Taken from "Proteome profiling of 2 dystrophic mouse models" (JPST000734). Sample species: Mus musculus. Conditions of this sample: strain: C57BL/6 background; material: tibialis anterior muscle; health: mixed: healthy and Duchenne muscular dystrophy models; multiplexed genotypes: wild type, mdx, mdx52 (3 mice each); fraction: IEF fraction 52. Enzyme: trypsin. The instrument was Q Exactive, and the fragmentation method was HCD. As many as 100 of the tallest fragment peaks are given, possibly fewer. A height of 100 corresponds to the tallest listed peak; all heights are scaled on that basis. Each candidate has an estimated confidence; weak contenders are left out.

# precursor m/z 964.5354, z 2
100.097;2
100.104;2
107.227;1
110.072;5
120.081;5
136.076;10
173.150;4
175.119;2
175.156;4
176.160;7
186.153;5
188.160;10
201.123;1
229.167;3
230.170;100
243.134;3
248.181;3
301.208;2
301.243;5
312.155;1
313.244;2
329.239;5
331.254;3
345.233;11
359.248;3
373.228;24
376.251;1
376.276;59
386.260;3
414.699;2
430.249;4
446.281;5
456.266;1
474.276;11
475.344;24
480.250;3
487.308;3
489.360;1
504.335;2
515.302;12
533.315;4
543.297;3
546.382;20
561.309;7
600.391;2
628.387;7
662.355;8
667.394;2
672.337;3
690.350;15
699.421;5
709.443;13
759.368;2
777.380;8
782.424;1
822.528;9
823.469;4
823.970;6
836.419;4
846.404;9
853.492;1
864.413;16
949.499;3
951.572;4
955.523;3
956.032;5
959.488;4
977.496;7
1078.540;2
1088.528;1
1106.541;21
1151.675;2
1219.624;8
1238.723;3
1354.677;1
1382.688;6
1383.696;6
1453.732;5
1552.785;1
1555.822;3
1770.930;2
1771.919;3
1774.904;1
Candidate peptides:
#1 (+229.16)-E(+14.02)TSESSLELYAVK(+229.16)	fairly confident
PTMs: a TMT 6/10/11-plex tag on the N-terminus, methylation on E1 and a TMT 6/10/11-plex tag on K13; Chemical formula: C80[13C]8H144N16[15N]2O29; Bond coverage: 12 of 12; Protein match: Titin (Ttn, A2ASS6); Position in protein: 5145-5157; Residues the ladder does not order: none
Fragment annotation:
136.076 imm. Y
201.123 int(SL)
230.170 intact tag
243.134 int(LE)
345.233 a1
359.248 y1-NH3
373.228 b1
376.276 y1
446.281 a2
456.266 b2-H2O
474.276 b2
475.344 y2
533.315 a3
543.297 b3-H2O
546.382 y3
561.309 b3
662.355 a4
672.337 b4-H2O
690.350 b4
709.443 y4
759.368 b5-H2O
777.380 b5
822.528 y5
836.419 a6
846.404 b6-H2O
864.413 b6
949.499 a7
951.572 y6
955.523 precursor-H2O²⁺
956.032 precursor-H2O²⁺ M+1
959.488 b7-H2O
977.496 b7
1078.540 a8
1088.528 b8-H2O
1106.541 b8
1219.624 b9
1238.723 y9
1382.688 b10
1383.696 b10 M+1
1453.732 b11
1552.785 b12